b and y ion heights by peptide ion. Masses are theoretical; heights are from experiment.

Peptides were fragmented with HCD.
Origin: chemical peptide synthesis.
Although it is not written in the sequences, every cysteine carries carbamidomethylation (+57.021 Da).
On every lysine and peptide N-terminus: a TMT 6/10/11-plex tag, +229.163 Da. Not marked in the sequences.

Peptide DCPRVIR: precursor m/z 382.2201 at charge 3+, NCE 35
175.119=100% = y1+,288.203=31% = y2+
320.716=15% = y5++,345.197=48% = b1+
379.694=36% = b4++,387.271=40% = y3+
400.732=65% = y6++,429.229=8% = b5++
505.228=32% = b2+

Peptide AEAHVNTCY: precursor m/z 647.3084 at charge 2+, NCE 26
182.081=1% = y1+,301.207=3% = b1+
319.677=48% = b4++,342.112=48% = y2+
369.211=23% = b5++,426.232=91% = b6++
430.250=15% = b2+,443.159=19% = y3+
476.756=64% = b7++,501.287=28% = b3+
556.771=61% = b8++,557.202=8% = y4+
638.346=100% = b4+,656.271=5% = y5+
737.414=67% = b5+,793.330=4% = y6+
851.457=32% = b6+,864.367=2% = y7+
952.505=12% = b7+

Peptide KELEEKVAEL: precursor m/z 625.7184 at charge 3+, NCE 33
132.102=9% = y1+,261.145=5% = y2+
294.218=23% = b1++,358.739=100% = b2++
415.281=50% = b3++,479.802=82% = b4++
544.324=50% = b5++,722.953=14% = b6++
772.487=14% = b7++,788.508=9% = y5+
808.005=9% = b8++,917.551=14% = y6+
1046.593=9% = y7+